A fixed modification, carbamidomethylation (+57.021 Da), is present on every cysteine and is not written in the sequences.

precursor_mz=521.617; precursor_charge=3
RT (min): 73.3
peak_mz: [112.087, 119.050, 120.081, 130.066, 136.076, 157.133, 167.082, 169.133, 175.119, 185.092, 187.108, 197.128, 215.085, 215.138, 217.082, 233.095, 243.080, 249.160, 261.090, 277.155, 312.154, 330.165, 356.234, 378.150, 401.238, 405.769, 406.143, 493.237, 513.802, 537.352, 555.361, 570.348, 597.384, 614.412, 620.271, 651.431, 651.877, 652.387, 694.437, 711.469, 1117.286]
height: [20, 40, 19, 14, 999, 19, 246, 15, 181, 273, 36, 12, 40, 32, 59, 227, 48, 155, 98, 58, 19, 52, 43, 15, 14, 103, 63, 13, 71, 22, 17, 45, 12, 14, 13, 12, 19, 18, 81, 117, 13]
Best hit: EMYLTDVPGLLRR (secure)
PTMs: none
Molecular formula: C69H115N19O20S
Share of listed intensity explained: 77%
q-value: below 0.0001
From protein: Bifunctional protein GlmU (glmU, A0AAD3ZY69)
Assignments:
R-NH3 immonium 112.087
Y immonium 136.076
int. VP-CO 169.133
y1 175.119
int. VP 197.128
int. LT 215.138
int. TD 217.082
a2 233.095
b2-H2O 243.080
int. YL-CO 249.160
b2 261.090
int. YL 277.155
int. DVP 312.154
int. LTD 330.165
y6²⁺ 356.234
y7²⁺ 405.769
b3-H2O 406.143
y9²⁺ 513.802
int. PGLLR 537.352
y10²⁺ 570.348
y5-NH3 597.384
y5 614.412
b5-H2O 620.271
y11²⁺ 651.877
y6-NH3 694.437
y6 711.469

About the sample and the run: The sample was prepared from Microbacterium sp. Proteolytic enzyme: trypsin. What were the spectra measured on? Q Exactive HF.